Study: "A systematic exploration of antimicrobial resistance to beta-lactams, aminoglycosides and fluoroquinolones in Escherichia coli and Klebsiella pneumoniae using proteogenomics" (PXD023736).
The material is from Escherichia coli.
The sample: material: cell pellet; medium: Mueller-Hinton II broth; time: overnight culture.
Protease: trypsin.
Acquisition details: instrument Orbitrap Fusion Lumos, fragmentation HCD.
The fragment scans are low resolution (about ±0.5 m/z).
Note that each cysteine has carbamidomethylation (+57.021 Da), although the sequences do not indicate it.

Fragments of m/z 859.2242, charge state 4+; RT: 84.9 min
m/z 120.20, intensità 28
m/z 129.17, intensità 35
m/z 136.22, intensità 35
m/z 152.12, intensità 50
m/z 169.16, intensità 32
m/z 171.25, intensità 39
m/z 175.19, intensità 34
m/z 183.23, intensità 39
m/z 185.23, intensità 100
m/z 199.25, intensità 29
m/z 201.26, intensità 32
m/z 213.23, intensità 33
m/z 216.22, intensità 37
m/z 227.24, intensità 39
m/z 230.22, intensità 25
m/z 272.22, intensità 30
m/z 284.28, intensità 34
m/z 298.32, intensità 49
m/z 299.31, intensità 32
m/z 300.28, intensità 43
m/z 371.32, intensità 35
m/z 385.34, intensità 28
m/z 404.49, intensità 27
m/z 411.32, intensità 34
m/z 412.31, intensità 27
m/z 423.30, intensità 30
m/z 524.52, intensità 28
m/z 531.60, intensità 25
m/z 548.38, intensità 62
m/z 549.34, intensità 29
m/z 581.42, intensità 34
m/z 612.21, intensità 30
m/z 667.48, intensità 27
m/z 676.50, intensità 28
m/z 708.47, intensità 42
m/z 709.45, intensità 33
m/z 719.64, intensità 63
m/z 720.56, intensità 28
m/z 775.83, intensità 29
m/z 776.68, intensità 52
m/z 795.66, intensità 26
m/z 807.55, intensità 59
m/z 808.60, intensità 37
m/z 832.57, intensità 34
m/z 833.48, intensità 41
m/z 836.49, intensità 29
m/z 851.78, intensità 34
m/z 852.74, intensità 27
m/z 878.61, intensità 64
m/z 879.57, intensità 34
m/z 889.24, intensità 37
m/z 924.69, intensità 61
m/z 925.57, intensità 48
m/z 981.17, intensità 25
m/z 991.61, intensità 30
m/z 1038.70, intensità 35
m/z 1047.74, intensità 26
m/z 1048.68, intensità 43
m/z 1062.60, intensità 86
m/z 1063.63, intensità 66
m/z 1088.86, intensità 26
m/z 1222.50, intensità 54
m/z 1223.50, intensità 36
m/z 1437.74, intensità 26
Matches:
- APEPVTLVAIGPLTNIALLLSQCPECKPYIR | 99%
Mods: only the fixed ones
Calculated monoisotopic mass: 3432.8513 Da
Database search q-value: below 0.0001
Peaks accounted for: 136.22 = imm(Y) | 169.16 = b2 | 175.19 = y1 | 298.32 = b3 or b6²⁺ | 404.49 = b8²⁺ | 548.38 = y4 | 549.34 = y4 iso1 | 676.50 = y5 | 708.47 = b7 | 719.64 = y11²⁺ | 775.83 = y12²⁺ | 807.55 = b8 | 808.60 = b8 iso1 | 832.57 = y13²⁺ | 836.49 = y6 | 878.61 = b9 | 879.57 = b9 iso1 | 889.24 = y14²⁺ | 924.69 = y15²⁺ | 981.17 = y16²⁺ or y26³⁺ | 991.61 = b10 | 1048.68 = b11 | 1062.60 = y8 | 1063.63 = y8 iso1 | 1088.86 = y18²⁺ | 1222.50 = y21²⁺ or y9 | 1437.74 = y11